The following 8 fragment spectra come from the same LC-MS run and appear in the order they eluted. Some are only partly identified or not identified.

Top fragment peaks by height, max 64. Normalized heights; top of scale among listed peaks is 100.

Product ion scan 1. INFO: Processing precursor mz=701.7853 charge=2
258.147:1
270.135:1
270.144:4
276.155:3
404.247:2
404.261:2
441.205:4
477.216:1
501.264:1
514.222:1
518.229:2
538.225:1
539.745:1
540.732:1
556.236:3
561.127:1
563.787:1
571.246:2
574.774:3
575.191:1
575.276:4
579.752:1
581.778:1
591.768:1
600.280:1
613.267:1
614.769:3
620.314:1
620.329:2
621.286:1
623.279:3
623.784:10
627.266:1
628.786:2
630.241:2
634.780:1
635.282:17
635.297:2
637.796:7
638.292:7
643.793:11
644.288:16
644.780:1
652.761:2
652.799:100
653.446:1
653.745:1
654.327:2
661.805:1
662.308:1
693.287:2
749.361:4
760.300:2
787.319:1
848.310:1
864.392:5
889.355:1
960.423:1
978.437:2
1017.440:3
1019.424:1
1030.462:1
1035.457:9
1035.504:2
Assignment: S(ph)SLGNDETDKEK
Estimated confidence: medium, 65%
Alternative assignments: SS(ph)LGNDETDKEK [very low, 30%]
Positional isomers that this scan does not fully resolve.
Fragment ions, assuming the first: 258.147 (y(2)-H2O); 270.144 (b(3)-H3PO4); 276.155 (y(2)); 404.247 (y(3)); 441.205 (b(5)-H3PO4); 501.264 (y(4)-H2O); 518.229 (y(9)++); 556.236 (b(6)-H3PO4); 574.774 (y(10)++); 575.276 (y(10)++ isotope); 579.752 (b(11)-H3PO4++); 620.329 (y(5)); 652.799 (p-H3PO4++); 749.361 (y(6)); 864.392 (y(7)); 960.423 (y(8)-H2O); 978.437 (y(8)); 1017.440 (y(9)-H2O); 1035.457 (y(9))

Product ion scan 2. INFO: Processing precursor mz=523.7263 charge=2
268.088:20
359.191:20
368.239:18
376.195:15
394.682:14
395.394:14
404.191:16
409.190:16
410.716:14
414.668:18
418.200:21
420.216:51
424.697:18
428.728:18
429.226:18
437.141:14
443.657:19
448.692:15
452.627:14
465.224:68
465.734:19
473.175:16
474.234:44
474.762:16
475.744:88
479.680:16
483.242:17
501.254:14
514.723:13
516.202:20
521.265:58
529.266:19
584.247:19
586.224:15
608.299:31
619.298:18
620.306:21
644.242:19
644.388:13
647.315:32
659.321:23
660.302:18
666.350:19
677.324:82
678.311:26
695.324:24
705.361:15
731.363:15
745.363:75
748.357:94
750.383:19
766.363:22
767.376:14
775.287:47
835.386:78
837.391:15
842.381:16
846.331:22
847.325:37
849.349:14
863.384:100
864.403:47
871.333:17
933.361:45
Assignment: LSAS(ph)STGSTR
Estimated confidence: medium, 80%
Alternative assignments: LSASS(ph)TGSTR [very low, 15%]; LS(ph)ASSTGSTR [very low, 5%]
Positional isomers that this scan does not fully resolve.
Fragment ions, assuming the first: 414.668 (y(8)-H2O++); 418.200 (y(9)-H3PO4++); 420.216 (y(4)); 514.723 (p-H2O++); 521.265 (y(5)); 529.266 (b(6)-H3PO4); 608.299 (y(6)); 677.324 (y(7)-H3PO4); 748.357 (y(8)-H3PO4); 775.287 (y(7)); 835.386 (y(9)-H3PO4); 846.331 (y(8)); 933.361 (y(9))

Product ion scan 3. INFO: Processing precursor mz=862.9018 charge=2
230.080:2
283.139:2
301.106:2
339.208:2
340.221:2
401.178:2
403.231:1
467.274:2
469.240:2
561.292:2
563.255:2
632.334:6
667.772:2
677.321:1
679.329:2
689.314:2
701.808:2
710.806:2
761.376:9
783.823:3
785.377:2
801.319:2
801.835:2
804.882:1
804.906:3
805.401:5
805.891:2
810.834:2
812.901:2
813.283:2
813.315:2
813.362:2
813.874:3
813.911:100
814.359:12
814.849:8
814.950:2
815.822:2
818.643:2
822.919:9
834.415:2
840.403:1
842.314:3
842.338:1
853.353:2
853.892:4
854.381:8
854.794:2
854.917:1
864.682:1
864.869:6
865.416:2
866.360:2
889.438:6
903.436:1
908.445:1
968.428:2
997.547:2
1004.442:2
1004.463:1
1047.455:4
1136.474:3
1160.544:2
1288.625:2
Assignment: RLS(ph)QIGVENTEENR
Estimated confidence: fairly high, 90%
Calculated mass: 1723.7890 Da | Precursor mass error: +0.0 ppm
Fragment ions: 339.208 (b(3)-H3PO4); 401.178 (y(3)-NH3); 467.274 (b(4)-H3PO4); 679.329 (y(12)-H3PO4++); 813.911 (p-H3PO4++); 834.415 (b(7)); 853.892 (p-H2O++); 854.381 (p-NH3++); 1047.455 (y(9)); 1160.544 (y(10)); 1288.625 (y(11))

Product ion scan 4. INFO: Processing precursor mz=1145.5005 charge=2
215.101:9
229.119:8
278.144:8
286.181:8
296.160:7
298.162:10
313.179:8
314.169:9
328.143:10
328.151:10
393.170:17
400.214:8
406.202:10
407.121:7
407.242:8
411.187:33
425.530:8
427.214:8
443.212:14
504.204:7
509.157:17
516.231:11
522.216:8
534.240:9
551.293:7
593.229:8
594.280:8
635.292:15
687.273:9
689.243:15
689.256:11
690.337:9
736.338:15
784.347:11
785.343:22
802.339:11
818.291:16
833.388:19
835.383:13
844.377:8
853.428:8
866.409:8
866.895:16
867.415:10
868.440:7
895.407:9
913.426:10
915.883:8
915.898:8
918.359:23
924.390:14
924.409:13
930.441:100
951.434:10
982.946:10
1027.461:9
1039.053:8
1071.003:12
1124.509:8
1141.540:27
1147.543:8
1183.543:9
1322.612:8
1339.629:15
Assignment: (ac)-ATVEPETT(ph)PTPNPPTTEEEK
Estimated confidence: medium, 80%
Alternative assignments: (ac)-ATVEPET(ph)TPTPNPPTTEEEK [very low, 15%]
Positional isomers that this scan does not fully resolve.
Fragment ions, assuming the first: 215.101 (b(2)); 229.119 (int(VE)); 286.181 (a(3)); 296.160 (b(3)-H2O); 314.169 (b(3)); 328.151 (int(PET)); 443.212 (b(4)); 516.231 (y(4)-H2O); 534.240 (y(4)); 635.292 (y(5)); 736.338 (y(6)); 802.339 (y(14)-H2O++); 833.388 (y(7)); 913.426 (y(8)-NH3); 915.883 (y(16)-NH3++); 924.409 (y(16)++); 930.441 (y(8)); 1027.461 (y(9)-NH3); 1124.509 (y(10)-NH3); 1141.540 (y(10)); 1322.612 (y(12)-NH3); 1339.629 (y(12))

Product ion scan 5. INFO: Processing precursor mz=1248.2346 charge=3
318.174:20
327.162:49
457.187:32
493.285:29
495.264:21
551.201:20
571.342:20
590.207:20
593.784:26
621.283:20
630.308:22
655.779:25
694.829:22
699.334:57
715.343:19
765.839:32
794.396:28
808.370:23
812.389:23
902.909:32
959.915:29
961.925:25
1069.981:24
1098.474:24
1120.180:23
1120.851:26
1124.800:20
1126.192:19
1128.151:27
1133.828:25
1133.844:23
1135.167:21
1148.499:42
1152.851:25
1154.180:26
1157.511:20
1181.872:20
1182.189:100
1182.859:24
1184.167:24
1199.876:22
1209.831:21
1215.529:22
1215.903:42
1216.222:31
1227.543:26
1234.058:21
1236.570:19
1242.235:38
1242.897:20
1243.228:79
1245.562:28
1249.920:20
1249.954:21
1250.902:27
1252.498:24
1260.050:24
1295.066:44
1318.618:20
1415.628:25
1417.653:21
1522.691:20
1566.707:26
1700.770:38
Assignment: LSSGPEQITLEASSTEGHPGAPS(ph)PQHTDQTEAFQK
Estimated confidence: very low, 30%
Alternative assignments: LSSGPEQITLEASSTEGHPGAPSPQHT(ph)DQTEAFQK [very low, 15%]; LSSGPEQITLEASSTEGHPGAPSPQHTDQT(ph)EAFQK [very low, 15%]
Positional isomers that this scan does not fully resolve.
Fragment ions, assuming the first: 593.784 (y(10)-H2O++); 699.334 (b(7)); 715.343 (y(12)++); 1215.529 (y(22)++); 1242.235 (p-H2O+++); 1415.628 (y(26)++); 1522.691 (y(28)++)

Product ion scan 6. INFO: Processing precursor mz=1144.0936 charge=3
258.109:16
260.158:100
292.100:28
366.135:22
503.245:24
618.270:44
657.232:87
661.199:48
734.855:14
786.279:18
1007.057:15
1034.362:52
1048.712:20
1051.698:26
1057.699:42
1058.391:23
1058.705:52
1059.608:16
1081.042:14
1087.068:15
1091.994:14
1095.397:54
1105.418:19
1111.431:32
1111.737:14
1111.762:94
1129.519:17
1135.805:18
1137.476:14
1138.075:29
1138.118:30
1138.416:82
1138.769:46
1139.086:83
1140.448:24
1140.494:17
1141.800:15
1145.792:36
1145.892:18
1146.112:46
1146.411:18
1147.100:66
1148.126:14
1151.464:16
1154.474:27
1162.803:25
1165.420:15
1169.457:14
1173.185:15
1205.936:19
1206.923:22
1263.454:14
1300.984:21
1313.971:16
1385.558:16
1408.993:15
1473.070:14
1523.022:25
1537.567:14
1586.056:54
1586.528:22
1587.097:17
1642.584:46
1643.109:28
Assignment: DDGDEEGLLTHS(ph)EEELEHS(ph)QDTDADDGALQ
Estimated confidence: low, 40%
Alternative assignments: DDGDEEGLLT(ph)HS(ph)EEELEHSQDTDADDGALQ [very low, 25%]; DDGDEEGLLT(ph)HSEEELEHS(ph)QDTDADDGALQ [very low, 20%]
Positional isomers that this scan does not fully resolve.
Fragment ions, assuming the first: 260.158 (y(2)); 503.245 (y(5)); 618.270 (y(6)); 661.199 (b(6)); 1058.391 (b(18)++); 1111.431 (p-H3PO4+++); 1111.762 (p-H3PO4+++ isotope); 1138.075 (p-H2O+++); 1138.416 (p-NH3+++); 1205.936 (b(20)++); 1263.454 (b(21)++); 1313.971 (b(22)++); 1385.558 (y(24)++); 1473.070 (b(26)-H3PO4++); 1586.056 (b(28)++); 1642.584 (b(29)++)

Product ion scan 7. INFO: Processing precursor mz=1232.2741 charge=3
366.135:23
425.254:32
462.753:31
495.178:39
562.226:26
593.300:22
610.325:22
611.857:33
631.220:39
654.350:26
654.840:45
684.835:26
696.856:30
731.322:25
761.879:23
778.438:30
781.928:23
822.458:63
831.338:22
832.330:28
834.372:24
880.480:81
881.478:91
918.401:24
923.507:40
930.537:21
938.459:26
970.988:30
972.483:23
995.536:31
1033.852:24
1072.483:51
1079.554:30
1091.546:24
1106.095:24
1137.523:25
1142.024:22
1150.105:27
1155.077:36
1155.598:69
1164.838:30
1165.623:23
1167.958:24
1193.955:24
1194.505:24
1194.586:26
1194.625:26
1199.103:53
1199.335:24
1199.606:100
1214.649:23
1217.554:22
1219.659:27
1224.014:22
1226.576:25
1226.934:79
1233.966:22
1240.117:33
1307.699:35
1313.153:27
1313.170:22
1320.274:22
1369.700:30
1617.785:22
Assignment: AHSS(ph)PASLQLGAVSPGTLT(ph)PTGVVSGPAATPTAQHLR
Estimated confidence: low, 50%
Alternative assignments: AHS(ph)SPASLQLGAVSPGTLT(ph)PTGVVSGPAATPTAQHLR [very low, 10%]; AHSS(ph)PASLQLGAVSPGTLTPTGVVS(ph)GPAATPTAQHLR [very low, 10%]; AHSS(ph)PASLQLGAVSPGT(ph)LTPTGVVSGPAATPTAQHLR [very low, 5%]
Positional isomers that this scan does not fully resolve.
Fragment ions, assuming the first: 425.254 (y(3)); 610.325 (y(12)++); 631.220 (b(6)); 822.458 (y(7)); 831.338 (b(8)); 880.480 (y(18)++); 923.507 (y(8)); 970.988 (y(19)++); 1072.483 (b(10)); 1106.095 (y(23)-H3PO4++); 1155.077 (y(23)++); 1199.606 (p-H3PO4+++); 1219.659 (y(12)); 1226.576 (p-NH3+++)

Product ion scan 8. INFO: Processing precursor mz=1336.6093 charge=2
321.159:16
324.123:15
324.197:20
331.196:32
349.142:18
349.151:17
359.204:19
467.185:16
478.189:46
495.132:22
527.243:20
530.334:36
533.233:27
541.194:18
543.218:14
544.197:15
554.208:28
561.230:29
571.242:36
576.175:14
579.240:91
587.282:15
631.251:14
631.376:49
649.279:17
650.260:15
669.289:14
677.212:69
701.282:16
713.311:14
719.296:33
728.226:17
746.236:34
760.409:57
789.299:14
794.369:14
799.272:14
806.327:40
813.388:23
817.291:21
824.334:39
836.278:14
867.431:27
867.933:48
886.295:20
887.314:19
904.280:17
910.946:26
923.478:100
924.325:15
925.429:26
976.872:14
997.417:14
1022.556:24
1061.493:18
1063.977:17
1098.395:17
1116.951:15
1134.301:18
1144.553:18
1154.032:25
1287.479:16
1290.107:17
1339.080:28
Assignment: QAS(ph)PETSASPDGSQNLVYETELLR
Estimated confidence: low, 40%
Alternative assignments: QASPETSAS(ph)PDGSQNLVYETELLR [very low, 25%]; QASPETS(ph)ASPDGSQNLVYETELLR [very low, 10%]; QASPET(ph)SASPDGSQNLVYETELLR [very low, 10%]
Positional isomers that this scan does not fully resolve.
Fragment ions, assuming the first: 530.334 (y(4)); 576.175 (b(5)-NH3); 631.376 (y(5)); 677.212 (b(6)-NH3); 760.409 (y(6)); 867.431 (y(15)++); 867.933 (y(15)++ isotope); 910.946 (y(16)++); 923.478 (y(7)); 1022.556 (y(8)); 1144.553 (y(21)-H2O++)

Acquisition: Sample species: Homo sapiens. The digest was prepared with trypsin. Instrument for these spectra: autoflex.